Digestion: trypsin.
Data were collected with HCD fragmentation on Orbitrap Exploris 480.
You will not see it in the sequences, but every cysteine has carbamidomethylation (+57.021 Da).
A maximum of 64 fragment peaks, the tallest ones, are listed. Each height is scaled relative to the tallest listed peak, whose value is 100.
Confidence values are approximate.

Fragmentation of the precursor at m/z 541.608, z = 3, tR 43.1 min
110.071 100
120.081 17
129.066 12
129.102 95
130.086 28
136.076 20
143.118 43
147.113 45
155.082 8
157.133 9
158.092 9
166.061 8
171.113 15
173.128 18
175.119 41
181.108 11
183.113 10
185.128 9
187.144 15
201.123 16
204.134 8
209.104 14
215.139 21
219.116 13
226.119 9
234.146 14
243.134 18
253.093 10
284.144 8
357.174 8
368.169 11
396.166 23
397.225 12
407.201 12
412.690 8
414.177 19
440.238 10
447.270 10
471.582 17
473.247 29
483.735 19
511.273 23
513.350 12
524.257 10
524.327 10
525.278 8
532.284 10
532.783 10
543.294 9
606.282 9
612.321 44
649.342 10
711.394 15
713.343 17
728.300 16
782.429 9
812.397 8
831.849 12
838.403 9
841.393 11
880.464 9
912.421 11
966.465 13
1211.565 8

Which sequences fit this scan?
#1 TSLHCEIAVTAQHR 99%

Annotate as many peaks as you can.
* 110.07 = imm H
* 612.32 = y5+
* 175.12 = y1+
* 511.27 = y4+
* 728.30 = b6+
* 711.39 = y6+
* 912.42 = b8+
* 841.39 = b7+
* 440.24 = y3+
* 782.43 = y7+
* 158.09 = y1-NH3+

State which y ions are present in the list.
y1, y3, y4, y5, y6 and y7.